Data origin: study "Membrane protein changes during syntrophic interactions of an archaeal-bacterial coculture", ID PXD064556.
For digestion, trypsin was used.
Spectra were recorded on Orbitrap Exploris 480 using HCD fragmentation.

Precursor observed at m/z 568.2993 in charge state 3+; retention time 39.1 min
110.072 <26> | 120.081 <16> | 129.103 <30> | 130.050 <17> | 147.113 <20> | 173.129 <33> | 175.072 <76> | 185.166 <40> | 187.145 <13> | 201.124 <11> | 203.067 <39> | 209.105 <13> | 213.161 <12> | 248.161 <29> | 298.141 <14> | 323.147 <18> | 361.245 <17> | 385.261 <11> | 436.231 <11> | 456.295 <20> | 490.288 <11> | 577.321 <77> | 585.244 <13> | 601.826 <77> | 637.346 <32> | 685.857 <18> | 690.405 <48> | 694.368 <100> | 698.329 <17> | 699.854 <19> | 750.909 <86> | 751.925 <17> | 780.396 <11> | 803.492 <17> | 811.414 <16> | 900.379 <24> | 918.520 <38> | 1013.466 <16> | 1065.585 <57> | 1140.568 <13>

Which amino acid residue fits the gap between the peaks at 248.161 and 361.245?
The interval measures 113.084 and matches leucine or isoleucine (L/I), residue mass 113.084.

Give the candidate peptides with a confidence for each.
DSINAHFDILSELTK (0.99)

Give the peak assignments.
110.07 (imm H), 120.08 (imm F), 129.10 (y1-H2O), 147.11 (y1), 173.13 (SI-CO internal), 175.07 (a2), 201.12 (SI internal), 203.07 (b2), 209.11 (AH internal), 248.16 (y2), 298.14 (b3-H2O), 323.15 (NAH internal), 361.25 (y3), 436.23 (INAH internal), 490.29 (y4), 577.32 (y5), 601.83 (y10++), 637.35 (y11++), 685.86 (y12-NH3++), 690.41 (y6), 694.37 (y12++), 750.91 (y13++), 803.49 (y7), 918.52 (y8), 1013.47 (b9), 1065.59 (y9)

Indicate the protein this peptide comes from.
DUF2193 domain-containing protein (MMP0961, Q6LYM9, Methanococcus maripaludis), residues 62 to 76.

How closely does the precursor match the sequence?
The calculated m/z comes out at 568.2931, for an error of +11.0 ppm.

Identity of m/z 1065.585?
mz=1065.585; ion=y9; description=the last 9 residues (FDILSELTK), charge 1+